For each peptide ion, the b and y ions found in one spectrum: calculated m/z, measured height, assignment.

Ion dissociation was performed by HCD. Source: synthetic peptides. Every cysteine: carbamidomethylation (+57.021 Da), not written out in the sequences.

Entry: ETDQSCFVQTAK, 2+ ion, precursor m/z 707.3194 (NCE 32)
940.456[1000] <y8>
853.424[663] <y7>
447.256[654] <y4>
319.198[648] <y3>
693.393[560] <y6>
546.325[500] <y5>
218.150[284] <y2>
147.113[282] <y1>
1183.541[246] <y10>
231.098[140] <b2>
1068.514[128] <y9>
561.215[42] <b5>
427.215[27] <y7++>
474.183[20] <b4>
534.761[16] <y9++>
721.246[14] <b6>
868.314[10] <b7>
967.383[9] <b8>

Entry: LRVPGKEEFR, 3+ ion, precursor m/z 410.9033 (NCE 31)
580.273[1000] <y4>
523.335[859] <b5>
322.187[510] <y2>
451.230[491] <y3>
369.261[394] <b3>
175.119[321] <y1>
270.192[246] <b2>
390.740[199] <b7++>
651.430[168] <b6>
765.389[135] <y6>
431.725[131] <y7++>
559.309[90] <y9++>
354.687[90] <y5++>
708.367[70] <y5>
455.261[47] <b8++>
481.259[43] <y8++>
226.119[42] <y3++>
326.219[37] <b6++>
383.198[24] <y6++>
528.795[21] <b9++>

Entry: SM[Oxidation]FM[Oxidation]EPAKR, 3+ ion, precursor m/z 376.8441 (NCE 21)
447.729[1000] <y7++>
521.246[132] <y8++>
235.075[117] <b2>
374.195[92] <y6++>
471.304[74] <y4>
600.346[68] <y5>
236.156[56] <y4++>
175.119[21] <y1>
374.251[10] <y3>
747.382[10] <y6>
303.214[9] <y2>
529.179[8] <b4>
382.143[7] <b3>
300.677[4] <y5++>
658.221[3] <b5>

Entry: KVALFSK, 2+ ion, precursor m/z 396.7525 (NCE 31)
565.334[1000] <y5>
664.403[736] <y6>
234.145[660] <y2>
381.213[609] <y3>
147.113[294] <y1>
494.297[225] <y4>
646.392[69] <b6>
412.292[60] <b4>
228.171[58] <b2>
559.360[38] <b5>
299.208[31] <b3>

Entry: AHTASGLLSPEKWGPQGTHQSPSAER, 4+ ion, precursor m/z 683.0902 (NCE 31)
209.103[1000] <b2>
841.086[397] <y24+++>
631.306[343] <y17+++>
676.321[332] <y13++>
946.456[311] <y17++>
646.315[303] <y6>
769.361[289] <y14++>
774.374[221] <y7>
559.283[208] <y5>
638.326[199] <b7>
807.403[193] <y23+++>
989.972[191] <y18++>
175.119[185] <y1>
310.151[172] <b3>
783.724[166] <y22+++>
647.810[157] <y12++>
838.442[156] <b9>
660.317[147] <y18+++>
833.408[118] <y15++>
456.220[111] <y8++>
1046.514[104] <y19++>
911.433[72] <y8>
751.410[72] <b8>
754.714[66] <y21+++>
555.941[65] <y15+++>
859.436[56] <b17++>
897.930[52] <y16++>
525.242[52] <b6>
695.348[50] <b20+++>
1351.635[44] <y13>
724.359[44] <b21+++>
462.231[38] <y4>
652.662[36] <b19+++>
381.188[35] <b4>
376.208[32] <b8++>
718.370[31] <b14++>
698.012[29] <y19+++>
468.220[29] <b5>
506.744[23] <y9++>
280.145[21] <y5++>

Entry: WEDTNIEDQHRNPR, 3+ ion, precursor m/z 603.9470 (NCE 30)
747.856[1000] <y12++>
812.377[674] <y13++>
690.342[411] <y11++>
404.220[258] <y6++>
639.819[176] <y10++>
526.255[151] <y8++>
582.797[122] <y9++>
316.129[86] <b2>
461.734[84] <y7++>
272.172[35] <y2>
386.215[20] <y3>
807.433[14] <y6>
818.361[14] <b13++>
175.119[13] <y1>
431.156[12] <b3>
340.191[9] <y5++>
679.375[5] <y5>
542.316[4] <y4>

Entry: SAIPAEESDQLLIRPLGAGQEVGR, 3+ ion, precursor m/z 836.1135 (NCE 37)
1118.090[1000] <y21++>
803.973[961] <y15++>
1069.564[671] <y20++>
1034.045[577] <y19++>
905.003[542] <y17++>
969.524[428] <y18++>
983.527[411] <y10>
331.209[246] <y3>
159.076[227] <b2>
683.402[213] <y13++>
861.487[190] <y16++>
739.944[177] <y14++>
175.119[152] <y1>
570.318[151] <y11++>
626.860[126] <y12++>
773.390[91] <y8>
272.160[82] <b3>
645.331[52] <y6>
232.140[50] <y2>
886.474[28] <y9>
460.251[27] <y4>
716.369[25] <y7>
895.986[20] <b17++>
492.267[13] <y10++>
1088.566[12] <b21++>
588.310[11] <y5>
369.213[10] <b4>
1139.628[9] <y11>
1365.796[9] <y13>
1174.632[8] <y22++>

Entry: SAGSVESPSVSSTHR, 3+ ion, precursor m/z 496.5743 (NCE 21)
665.323[1000] <y13++>
159.076[272] <b2>
543.762[234] <y10++>
593.297[180] <y11++>
636.813[129] <y12++>
479.241[119] <y9++>
435.725[97] <y8++>
587.290[69] <y5>
870.443[63] <y8>
216.098[48] <b3>
303.130[36] <b4>
957.475[36] <y9>
700.842[23] <y14++>
402.198[20] <b5>
773.390[19] <y7>
500.258[16] <y4>
294.148[12] <y5++>
802.358[10] <b9>
1086.517[9] <y10>
175.119[8] <y1>
413.226[8] <y3>
531.241[8] <b6>
343.683[7] <y6++>
686.358[7] <y6>

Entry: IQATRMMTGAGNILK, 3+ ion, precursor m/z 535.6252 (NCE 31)
682.363[1000] <y13++>
746.392[477] <y14++>
242.150[110] <b2>
147.113[106] <y1>
260.197[92] <y2>
646.844[71] <y12++>
773.452[58] <y8>
672.404[58] <y7>
1035.533[14] <y10>
313.187[14] <b3>
1232.587[14] <b12>
544.345[13] <y5>
187.144[13] <y3++>
904.492[13] <y9>
832.417[12] <b7>
373.281[11] <y3>
1345.672[11] <b13>

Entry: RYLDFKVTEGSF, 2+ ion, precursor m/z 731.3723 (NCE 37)
548.283[1000] <b4>
695.351[470] <b5>
823.446[350] <b6>
166.086[264] <y1>
253.118[135] <y2>
461.761[79] <b7++>
433.256[75] <b3>
922.515[68] <b7>
320.172[31] <b2>
310.140[30] <y3>
512.285[25] <b8++>
1152.605[20] <b9>
576.806[19] <b9++>
1023.562[18] <b8>
605.317[14] <b10++>
1209.626[13] <b10>
648.833[12] <b11++>
540.230[12] <y5>
767.393[11] <y7>
439.182[10] <y4>
412.227[8] <b6++>
653.322[5] <y11++>
914.462[4] <y8>

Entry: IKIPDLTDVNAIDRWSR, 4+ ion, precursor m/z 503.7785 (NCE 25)
616.313[1000] <y10++>
509.265[557] <y8++>
666.836[530] <y11++>
558.799[395] <y9++>
567.350[179] <b5>
680.434[105] <b6>
444.893[104] <y11+++>
452.243[99] <y7++>
553.281[93] <y14+++>
242.186[80] <b2>
633.674[66] <y16+++>
896.509[62] <b8>
448.758[58] <b8++>
590.976[57] <y15+++>
355.270[57] <b3>
829.418[52] <y14++>
723.378[51] <y12++>
391.245[47] <b7++>
416.725[46] <y6++>
284.179[43] <b5++>
340.721[39] <b6++>
302.669[34] <y4++>
372.868[22] <y9+++>
780.892[21] <y13++>
604.331[16] <y4>
482.588[16] <y12+++>
781.482[12] <b7>
360.183[12] <y5++>
498.292[11] <b9++>
175.119[8] <y1>
555.314[8] <b10++>
339.846[7] <y8+++>
411.211[6] <y10+++>
452.323[5] <b4>
995.577[5] <b9>
522.295[4] <b14+++>
301.831[3] <y7+++>
448.230[2] <y3>
885.960[2] <y15++>
590.832[2] <b11++>

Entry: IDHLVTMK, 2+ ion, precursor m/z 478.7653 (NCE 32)
364.710[1000] <y6++>
422.223[636] <y7++>
147.113[554] <y1>
366.177[547] <b3>
479.261[444] <b4>
478.269[367] <y4>
591.353[325] <y5>
728.412[302] <y6>
843.439[296] <y7>
379.201[271] <y3>
278.153[195] <y2>
578.330[137] <b5>
679.377[129] <b6>
229.118[129] <b2>
810.418[27] <b7>